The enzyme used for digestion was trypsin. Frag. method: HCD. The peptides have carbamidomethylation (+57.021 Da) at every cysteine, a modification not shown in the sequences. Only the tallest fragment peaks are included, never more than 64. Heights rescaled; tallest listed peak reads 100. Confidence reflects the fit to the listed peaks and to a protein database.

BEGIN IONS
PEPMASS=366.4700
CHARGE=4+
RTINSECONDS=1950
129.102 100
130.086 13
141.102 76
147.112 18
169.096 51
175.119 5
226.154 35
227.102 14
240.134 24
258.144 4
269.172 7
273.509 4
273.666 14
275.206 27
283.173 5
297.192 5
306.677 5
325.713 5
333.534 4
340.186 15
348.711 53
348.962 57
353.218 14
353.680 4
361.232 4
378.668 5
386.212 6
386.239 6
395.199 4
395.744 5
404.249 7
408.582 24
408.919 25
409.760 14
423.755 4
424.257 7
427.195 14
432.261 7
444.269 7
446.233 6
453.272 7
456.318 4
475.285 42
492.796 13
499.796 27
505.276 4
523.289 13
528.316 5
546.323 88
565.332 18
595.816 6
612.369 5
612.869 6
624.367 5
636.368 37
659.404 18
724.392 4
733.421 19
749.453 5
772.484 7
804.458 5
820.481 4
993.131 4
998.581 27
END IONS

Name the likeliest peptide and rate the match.
1) APAPKPELIAAEKK (confidence 99%)

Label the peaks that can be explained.
y1-H2O: 129.102
y1-NH3: 130.086
a2: 141.102
y1: 147.112
b2: 169.096
internal-PK: 226.154
internal-PE: 227.102
b3: 240.134
internal-EK: 258.144
y5^2: 273.666
y2: 275.206
internal-APK: 297.192
y9^3: 333.534
internal-PEL: 340.186
y13^4: 348.711
y13^4 iso1: 348.962
y3-H2O: 386.239
y3: 404.249
y11^3: 408.582
y11^3 iso1: 408.919
y12^3: 432.261
internal-PELI: 453.272
y4: 475.285
y9^2: 499.796
y5-H2O: 528.316
y5: 546.323
internal-PKPEL: 565.332
y11^2: 612.369
y11^2 iso1: 612.869
y6: 659.404
y7: 772.484
b8: 804.458
y9: 998.581